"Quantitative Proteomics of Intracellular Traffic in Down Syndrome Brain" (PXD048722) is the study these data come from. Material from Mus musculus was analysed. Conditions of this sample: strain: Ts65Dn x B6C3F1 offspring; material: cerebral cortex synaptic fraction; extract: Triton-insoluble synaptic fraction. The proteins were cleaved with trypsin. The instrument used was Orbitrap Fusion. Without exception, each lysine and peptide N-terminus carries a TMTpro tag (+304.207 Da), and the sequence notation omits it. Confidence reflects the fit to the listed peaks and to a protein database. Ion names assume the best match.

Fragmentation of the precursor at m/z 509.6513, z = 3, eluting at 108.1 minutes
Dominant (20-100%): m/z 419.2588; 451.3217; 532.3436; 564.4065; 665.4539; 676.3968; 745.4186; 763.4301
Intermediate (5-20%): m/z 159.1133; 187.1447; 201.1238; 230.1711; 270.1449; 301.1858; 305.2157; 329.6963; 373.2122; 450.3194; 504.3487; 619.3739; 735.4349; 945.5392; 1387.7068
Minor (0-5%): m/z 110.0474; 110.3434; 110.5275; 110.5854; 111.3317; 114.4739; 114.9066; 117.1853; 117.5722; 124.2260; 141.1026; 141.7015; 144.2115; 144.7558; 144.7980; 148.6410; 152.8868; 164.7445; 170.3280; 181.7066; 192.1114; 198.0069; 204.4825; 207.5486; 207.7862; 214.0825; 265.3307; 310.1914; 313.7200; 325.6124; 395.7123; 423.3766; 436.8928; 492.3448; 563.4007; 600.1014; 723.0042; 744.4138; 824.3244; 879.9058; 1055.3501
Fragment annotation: 451.3217 [y1], 419.2588 [b1], 532.3436 [b2], 763.4301 [b5], 665.4539 [y3], 745.4186 [b5-H2O], 564.4065 [y2], 676.3968 [b4], 504.3487 [a2], 735.4349 [a5], 619.3739 [b3], 305.2157 [cleaved tag], 201.1238 [int IS], 945.5392 [b7-H2O]
Peptide: NISGSVTLK
ID confidence: almost certain, 99%
Competing matches: none found
Calculated monoisotopic mass: 1525.9325 Da; Cleavages seen: 8 of 8; Taxon: Mus musculus